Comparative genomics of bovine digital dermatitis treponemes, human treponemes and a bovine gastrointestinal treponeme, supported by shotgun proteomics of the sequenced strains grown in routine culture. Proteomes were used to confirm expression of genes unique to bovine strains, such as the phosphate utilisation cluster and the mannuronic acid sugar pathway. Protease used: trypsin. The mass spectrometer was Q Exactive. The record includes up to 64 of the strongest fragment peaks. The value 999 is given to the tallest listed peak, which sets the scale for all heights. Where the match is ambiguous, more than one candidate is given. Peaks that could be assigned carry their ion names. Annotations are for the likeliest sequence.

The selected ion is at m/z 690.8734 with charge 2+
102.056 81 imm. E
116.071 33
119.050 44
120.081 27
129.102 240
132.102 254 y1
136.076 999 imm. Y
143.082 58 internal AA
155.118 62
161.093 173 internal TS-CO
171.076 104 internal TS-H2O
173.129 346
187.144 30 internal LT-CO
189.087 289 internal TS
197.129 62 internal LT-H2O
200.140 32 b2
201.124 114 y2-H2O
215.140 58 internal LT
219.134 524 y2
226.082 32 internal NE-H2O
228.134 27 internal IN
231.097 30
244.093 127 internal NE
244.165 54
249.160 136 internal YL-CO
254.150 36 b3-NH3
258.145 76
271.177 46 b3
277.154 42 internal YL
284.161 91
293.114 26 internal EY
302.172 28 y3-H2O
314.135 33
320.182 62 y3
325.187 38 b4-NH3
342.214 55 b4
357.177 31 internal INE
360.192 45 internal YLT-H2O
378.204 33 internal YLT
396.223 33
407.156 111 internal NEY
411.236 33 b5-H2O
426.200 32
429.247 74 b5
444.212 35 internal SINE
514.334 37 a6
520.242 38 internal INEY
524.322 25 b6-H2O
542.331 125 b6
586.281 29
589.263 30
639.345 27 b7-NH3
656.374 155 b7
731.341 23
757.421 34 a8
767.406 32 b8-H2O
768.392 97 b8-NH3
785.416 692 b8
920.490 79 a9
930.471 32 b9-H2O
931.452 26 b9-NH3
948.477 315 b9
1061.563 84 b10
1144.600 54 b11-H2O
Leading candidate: KAAASINEYLTSI (confidence 99%)
Modified residues: none | Chemical formula: C61H101N15O21 | Precursor mass error: +1.9 ppm | Matched intensity: 83% | Residues whose order the peaks leave open: K1-A2